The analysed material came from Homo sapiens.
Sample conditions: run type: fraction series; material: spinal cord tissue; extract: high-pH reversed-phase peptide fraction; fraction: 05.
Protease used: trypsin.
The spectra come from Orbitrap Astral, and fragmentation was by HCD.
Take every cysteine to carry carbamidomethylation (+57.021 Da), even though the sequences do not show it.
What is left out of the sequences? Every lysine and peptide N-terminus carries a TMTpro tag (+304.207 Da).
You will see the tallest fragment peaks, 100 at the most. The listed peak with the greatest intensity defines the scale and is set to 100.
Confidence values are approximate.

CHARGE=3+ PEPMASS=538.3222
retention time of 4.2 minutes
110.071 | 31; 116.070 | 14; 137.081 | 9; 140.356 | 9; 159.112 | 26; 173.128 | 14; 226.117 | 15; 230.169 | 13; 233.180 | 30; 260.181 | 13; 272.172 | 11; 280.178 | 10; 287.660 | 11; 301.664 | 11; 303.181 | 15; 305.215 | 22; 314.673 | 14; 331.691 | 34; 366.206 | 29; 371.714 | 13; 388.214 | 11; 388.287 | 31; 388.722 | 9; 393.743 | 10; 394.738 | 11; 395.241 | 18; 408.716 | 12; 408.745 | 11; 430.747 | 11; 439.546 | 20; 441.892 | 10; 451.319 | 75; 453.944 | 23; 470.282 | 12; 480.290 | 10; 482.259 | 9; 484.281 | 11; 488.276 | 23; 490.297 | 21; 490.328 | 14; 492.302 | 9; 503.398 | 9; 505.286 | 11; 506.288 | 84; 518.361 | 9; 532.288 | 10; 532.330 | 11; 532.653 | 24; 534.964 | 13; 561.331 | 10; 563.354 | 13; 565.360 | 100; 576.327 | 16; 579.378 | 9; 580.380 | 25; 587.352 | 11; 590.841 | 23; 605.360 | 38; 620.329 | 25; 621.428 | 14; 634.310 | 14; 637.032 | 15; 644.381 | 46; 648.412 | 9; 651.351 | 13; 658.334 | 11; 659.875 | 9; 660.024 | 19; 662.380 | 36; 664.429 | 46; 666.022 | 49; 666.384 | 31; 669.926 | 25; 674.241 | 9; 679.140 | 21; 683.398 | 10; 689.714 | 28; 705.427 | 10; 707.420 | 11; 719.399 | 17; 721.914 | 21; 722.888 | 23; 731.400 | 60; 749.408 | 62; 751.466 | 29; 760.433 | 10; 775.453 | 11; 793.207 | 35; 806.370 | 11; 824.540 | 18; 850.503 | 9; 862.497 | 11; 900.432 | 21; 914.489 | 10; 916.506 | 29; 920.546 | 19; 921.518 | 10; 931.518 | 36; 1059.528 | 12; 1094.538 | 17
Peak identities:
305.215,whole tag
451.319,y1
488.276,b3-H2O
506.288,b3
532.653,prec-NH3 3+
565.360,y2
587.352,b4-H2O
605.360,b4
662.380,b5
664.429,y3
731.400,b6-H2O
749.408,b6
751.466,y4
862.497,b7
931.518,b8-H2O
Best hit: GGSVGSLSVNK
Estimated probability: 0.99
Modified residues: only the fixed ones | Monoisotopic mass: 1611.9441 Da | Explained intensity: 32% | Backbone bonds with an ion: 8 of 10 | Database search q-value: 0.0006 | Source protein: Coiled-coil domain-containing protein 136 (CCDC136, Q96JN2) | Protein's organism: Homo sapiens | Observed mass: 1611.945 Da | Order not shown by the fragments: G1-S3